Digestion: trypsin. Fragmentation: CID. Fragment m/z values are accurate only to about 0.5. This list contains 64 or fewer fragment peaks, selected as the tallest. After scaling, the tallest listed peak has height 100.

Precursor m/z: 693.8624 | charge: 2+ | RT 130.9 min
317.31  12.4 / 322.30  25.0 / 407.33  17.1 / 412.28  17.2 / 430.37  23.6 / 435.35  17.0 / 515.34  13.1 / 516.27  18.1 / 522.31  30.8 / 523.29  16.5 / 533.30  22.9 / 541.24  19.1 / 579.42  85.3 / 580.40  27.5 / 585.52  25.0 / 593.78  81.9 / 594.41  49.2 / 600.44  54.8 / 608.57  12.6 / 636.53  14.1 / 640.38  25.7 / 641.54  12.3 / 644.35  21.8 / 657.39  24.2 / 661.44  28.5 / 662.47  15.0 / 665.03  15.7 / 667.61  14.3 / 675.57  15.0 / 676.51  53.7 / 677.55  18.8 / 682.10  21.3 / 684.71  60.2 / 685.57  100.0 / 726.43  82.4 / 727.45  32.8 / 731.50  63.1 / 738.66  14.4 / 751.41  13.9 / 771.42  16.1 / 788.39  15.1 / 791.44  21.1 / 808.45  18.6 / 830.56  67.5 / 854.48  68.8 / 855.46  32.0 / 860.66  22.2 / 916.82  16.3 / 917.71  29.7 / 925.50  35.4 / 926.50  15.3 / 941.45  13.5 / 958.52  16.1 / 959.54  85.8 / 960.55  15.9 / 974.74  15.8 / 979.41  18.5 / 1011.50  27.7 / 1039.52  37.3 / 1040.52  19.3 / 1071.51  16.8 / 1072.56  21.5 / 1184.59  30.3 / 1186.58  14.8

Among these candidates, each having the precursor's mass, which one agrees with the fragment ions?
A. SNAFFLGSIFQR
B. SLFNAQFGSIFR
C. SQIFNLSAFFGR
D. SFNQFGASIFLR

Answer: B
Matched ions (b and y): 1 for A, 13 for B, 1 for C and 1 for D.

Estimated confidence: 0.99
Assignments:
y(2): 322.30
y(3): 435.35
y(4): 522.31
y(5): 579.42
y(6): 726.43
y(7): 854.48
y(8): 925.50
y(9): 1039.52
y(10): 1186.58
y(10)(2+): 593.78
b(5): 533.30
b(6): 661.44
b(7): 808.45
b(5)-H2O: 515.34
b(5)-NH3: 516.27
b(6)-NH3: 644.35
b(7)-NH3: 791.44
p-H2O(2+): 684.71
y(5) M+1: 580.40
b(6) M+1: 662.47
y(6) M+1: 727.45
y(7) M+1: 855.46
y(8) M+1: 926.50
y(9) M+1: 1040.52